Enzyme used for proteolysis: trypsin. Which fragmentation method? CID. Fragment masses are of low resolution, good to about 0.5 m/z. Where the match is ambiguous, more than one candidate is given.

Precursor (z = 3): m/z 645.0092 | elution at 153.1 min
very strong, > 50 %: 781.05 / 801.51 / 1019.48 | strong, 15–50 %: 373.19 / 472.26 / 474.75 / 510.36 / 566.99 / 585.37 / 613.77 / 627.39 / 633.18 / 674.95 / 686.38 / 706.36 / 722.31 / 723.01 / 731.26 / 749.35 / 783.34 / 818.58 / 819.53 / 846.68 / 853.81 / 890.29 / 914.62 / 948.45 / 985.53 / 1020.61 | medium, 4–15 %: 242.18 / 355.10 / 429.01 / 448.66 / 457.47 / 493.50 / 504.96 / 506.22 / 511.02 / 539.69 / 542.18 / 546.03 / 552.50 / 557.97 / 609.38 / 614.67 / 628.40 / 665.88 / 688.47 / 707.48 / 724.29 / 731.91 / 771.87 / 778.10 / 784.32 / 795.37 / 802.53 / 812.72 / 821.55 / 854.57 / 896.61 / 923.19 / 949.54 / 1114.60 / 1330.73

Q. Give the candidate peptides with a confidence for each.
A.
#1 YGAVDTVIEAIDTIVMSK[Label:13C(6)15N(2)], probability 99%

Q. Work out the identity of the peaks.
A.
242.18  y2
355.10  y3-H2O
373.19  y3
472.26  y4
474.75  b9++
493.50  y9++
506.22  b5
510.36  b10++
557.97  y10++ or b11-H2O++
566.99  b11++
585.37  y5
665.88  b13-H2O++
674.95  b13++
686.38  y6
706.36  b7
707.48  b7 iso1
722.31  b14-H2O++
731.26  b14++
771.87  y14++ or b15-H2O++
781.05  b15++
783.34  y7-H2O
784.32  y7-H2O iso1
801.51  y7
802.53  y7 iso1
819.53  b8
821.55  y15++
846.68  b16++
890.29  b17++
914.62  y8
948.45  b9
949.54  b9 iso1
985.53  y9
1019.48  b10
1020.61  b10 iso1
1114.60  y10
1330.73  b13-H2O

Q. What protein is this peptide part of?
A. Ribitol-5-phosphate cytidylyltransferase 2 (tarI2, P65176), residues 132 to 149.

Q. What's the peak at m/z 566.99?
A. That peak, m/z 566.99, is b11++: the first 11 residues (YGAVDTVIEAI), charge 2+.